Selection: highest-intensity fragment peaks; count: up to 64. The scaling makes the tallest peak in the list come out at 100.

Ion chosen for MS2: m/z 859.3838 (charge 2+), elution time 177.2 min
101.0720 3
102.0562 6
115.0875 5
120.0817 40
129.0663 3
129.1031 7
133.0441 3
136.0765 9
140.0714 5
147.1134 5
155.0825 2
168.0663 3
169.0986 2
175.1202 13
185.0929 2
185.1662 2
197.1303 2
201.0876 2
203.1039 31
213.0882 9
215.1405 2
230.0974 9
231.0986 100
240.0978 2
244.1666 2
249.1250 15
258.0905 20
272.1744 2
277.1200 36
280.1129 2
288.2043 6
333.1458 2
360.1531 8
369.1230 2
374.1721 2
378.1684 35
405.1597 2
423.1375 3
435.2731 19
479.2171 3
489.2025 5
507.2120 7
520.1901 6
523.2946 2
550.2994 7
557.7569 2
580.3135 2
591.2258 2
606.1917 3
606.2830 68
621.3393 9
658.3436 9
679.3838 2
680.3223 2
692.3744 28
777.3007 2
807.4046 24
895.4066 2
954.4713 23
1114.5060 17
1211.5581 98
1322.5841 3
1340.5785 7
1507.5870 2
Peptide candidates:
* TEFEPC(cam)FDAADFIR: 0.99
Elemental formula: C77H108N18O25S
Mass error: +4.5 ppm
From protein: Glycine amidinotransferase, mitochondrial (GATM, P50440)
Organism: Homo sapiens
Precursor neutral mass: 1716.753 Da
Assigned peaks: imm. E at 102.0562; imm. F at 120.0817; imm. C(cam) at 133.0441; y1 at 175.1202; a2 at 203.1039; b2-H2O at 213.0882; internal PC(cam)-CO at 230.0974; b2 at 231.0986; internal EF-CO at 249.1250; internal PC(cam) at 258.0905; internal EF at 277.1200; y2 at 288.2043; internal FEP at 374.1721; b3 at 378.1684; internal PC(cam)F at 405.1597; internal C(cam)FD at 423.1375; y3 at 435.2731; a4 at 479.2171; b4-H2O at 489.2025; b4 at 507.2120; internal PC(cam)FD at 520.1901; y4 at 550.2994; y9 2+ at 557.7569; internal PC(cam)FDA at 591.2258; y10 2+ at 606.2830; y5 at 621.3393; y6 at 692.3744; y7 at 807.4046; y8 at 954.4713; y9 at 1114.5060; y10 at 1211.5581; y11-H2O at 1322.5841

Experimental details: The sample under study is from Homo sapiens. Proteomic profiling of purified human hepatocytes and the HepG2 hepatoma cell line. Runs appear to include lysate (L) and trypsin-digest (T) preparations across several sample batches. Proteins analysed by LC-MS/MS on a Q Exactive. Sample details: method: Q Exactive, LC-MS/MS. Note that fragmentation was by HCD.